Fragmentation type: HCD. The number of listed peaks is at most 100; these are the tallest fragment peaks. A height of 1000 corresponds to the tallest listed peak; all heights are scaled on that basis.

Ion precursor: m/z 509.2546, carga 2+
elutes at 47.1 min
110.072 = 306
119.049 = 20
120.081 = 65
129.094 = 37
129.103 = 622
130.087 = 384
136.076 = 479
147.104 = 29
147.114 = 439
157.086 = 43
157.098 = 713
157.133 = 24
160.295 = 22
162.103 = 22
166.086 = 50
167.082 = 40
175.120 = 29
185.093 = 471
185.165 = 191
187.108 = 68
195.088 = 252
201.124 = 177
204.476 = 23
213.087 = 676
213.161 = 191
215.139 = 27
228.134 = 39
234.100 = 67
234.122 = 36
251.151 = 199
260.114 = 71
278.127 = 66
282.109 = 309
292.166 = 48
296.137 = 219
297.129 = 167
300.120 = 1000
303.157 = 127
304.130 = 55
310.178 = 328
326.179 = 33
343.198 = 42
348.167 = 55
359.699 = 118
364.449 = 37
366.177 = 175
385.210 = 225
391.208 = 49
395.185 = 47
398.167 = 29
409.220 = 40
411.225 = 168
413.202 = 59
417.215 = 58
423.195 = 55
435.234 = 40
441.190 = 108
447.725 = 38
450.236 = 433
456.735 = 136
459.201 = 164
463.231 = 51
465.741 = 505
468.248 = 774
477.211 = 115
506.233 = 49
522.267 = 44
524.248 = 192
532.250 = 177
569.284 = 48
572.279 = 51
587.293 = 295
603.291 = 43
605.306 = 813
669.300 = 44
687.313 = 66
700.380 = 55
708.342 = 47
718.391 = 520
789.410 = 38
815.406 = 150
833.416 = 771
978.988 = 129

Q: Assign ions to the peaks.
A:
110.072  immonium H
129.103  y1-H2O+
130.087  y1-NH3+
136.076  immonium Y
147.114  y1+
157.098  a2+
167.082  b2-H2O+
185.093  b2+
195.088  internal-HG
213.087  internal-PD
251.151  internal-IH
278.127  internal-HGT-H2O
282.109  b3-H2O+
292.166  y2-H2O+
296.137  internal-HGT
300.120  b3+
303.157  y5++
310.178  y2+
359.699  y6++
366.177  internal-DIH
385.210  a4+
409.220  internal-IHGT
411.225  y3+
413.202  b4+
417.215  y7++
450.236  y4-H2O+
456.735  y8-H2O++
459.201  internal-HGTY
463.231  internal-PDIH
465.741  y8++
468.248  y4+
532.250  b5-H2O+
587.293  y5-H2O+
605.306  y5+
700.380  y6-H2O+
718.391  y6+
815.406  y7-H2O+
833.416  y7+

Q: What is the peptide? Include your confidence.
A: SPDIHGTYK 99%

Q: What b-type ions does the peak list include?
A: b2, b3 and b4.

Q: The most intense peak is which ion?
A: For m/z 300.120, the assignment is b3+: the first 3 residues (SPD), charge 1+.

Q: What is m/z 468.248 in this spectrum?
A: The ion observed at m/z 468.248 is y4+. It represents the last 4 residues (GTYK), charge 1+.